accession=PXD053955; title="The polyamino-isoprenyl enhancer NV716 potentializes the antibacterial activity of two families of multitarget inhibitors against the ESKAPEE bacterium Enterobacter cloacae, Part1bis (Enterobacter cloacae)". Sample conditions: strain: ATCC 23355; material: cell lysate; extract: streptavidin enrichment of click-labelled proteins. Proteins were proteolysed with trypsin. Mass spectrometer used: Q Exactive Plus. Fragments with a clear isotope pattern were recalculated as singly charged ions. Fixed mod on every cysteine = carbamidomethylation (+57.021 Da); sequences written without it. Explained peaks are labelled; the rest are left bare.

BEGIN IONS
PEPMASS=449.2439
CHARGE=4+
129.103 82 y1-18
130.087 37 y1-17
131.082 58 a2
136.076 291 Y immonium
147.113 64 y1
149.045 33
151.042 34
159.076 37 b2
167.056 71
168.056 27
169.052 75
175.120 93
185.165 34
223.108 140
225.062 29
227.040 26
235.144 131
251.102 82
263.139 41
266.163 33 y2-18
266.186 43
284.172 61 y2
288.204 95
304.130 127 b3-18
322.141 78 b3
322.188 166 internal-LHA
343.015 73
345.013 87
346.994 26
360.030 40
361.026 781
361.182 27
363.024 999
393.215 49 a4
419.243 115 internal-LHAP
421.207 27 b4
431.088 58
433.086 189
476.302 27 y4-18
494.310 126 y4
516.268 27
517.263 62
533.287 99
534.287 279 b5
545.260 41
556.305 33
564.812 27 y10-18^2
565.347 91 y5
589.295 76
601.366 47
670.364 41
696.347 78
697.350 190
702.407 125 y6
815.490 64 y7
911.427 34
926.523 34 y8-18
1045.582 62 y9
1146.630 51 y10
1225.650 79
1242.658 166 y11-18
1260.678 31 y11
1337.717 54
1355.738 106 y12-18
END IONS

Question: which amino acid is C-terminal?
Lysine, K.

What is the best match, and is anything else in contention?
ASYVLNTTELHAPLHK
Match probability: 99%